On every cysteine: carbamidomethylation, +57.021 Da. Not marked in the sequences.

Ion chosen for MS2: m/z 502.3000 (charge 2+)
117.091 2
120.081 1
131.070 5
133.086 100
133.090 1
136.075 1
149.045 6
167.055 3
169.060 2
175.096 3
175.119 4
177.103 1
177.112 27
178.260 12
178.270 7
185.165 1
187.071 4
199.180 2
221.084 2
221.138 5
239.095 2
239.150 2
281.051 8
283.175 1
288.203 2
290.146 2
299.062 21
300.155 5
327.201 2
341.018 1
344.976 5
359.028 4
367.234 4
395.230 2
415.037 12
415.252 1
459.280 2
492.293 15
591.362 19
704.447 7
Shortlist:
* EGLIVGFIR | confident
Error: -0.8 ppm
Matched intensity: 20%
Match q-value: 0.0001
Neutral mass: 1002.585 Da
Peak labels:
* 591.362 = y5
* 492.293 = y4
* 704.447 = y6
* 300.155 = b3
* 187.071 = b2
* 175.119 = y1
* 395.230 = b4-H2O
* 169.060 = b2-H2O
* 288.203 = y2
* 120.081 = immonium F

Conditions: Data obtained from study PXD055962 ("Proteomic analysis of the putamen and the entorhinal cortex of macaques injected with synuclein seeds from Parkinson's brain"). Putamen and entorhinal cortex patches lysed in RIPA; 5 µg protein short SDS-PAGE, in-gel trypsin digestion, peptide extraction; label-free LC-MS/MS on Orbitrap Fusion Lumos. Sample details: organism: Papio (baboon). Peptides were produced with trypsin as the protease. The peptide ions were fragmented by HCD; the mass spectrometer was Orbitrap Fusion Lumos.